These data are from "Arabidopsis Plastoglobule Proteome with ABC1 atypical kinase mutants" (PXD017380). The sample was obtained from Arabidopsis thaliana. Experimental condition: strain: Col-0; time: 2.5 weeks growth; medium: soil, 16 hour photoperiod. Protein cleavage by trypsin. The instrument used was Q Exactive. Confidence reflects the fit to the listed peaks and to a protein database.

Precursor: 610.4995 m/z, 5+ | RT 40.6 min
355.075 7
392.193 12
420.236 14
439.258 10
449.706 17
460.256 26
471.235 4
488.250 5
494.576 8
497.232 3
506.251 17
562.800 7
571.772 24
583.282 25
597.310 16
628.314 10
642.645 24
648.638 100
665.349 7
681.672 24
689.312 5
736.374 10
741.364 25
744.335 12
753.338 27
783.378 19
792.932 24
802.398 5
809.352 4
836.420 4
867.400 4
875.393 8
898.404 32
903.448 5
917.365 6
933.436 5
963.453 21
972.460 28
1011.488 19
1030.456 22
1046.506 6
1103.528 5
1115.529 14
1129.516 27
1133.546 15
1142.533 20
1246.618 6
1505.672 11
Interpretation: YAAISQDSGLVPIVEPEIMLDGEHGIDR with an aluminium ion in place of three protons (+23.958 Da); the site is not settled (40%)
Precursor neutral mass: 3047.461 Da
Explained peaks: 392.19: y7 2+ | 439.26: internal PIVE | 449.71: y8 2+ | 460.26: y4 | 488.25: b5-H2O | 571.77: y10 2+ | 597.31: y5 | 628.31: y11 2+ | 648.64: y17 3+ | 681.67: y18 3+ | 689.31: internal PIVEPE[Cation:Al] | 744.34: y13-H2O 2+ | 753.34: y13 2+ | 783.38: y7 | 809.35: y14-NH3 2+ | 867.40: y15 2+ | 875.39: b9-H2O | 898.40: y8 | 963.45: y17-H2O 2+ | 972.46: y17 2+ | 1011.49: y9 | 1142.53: y10 | 1505.67: y13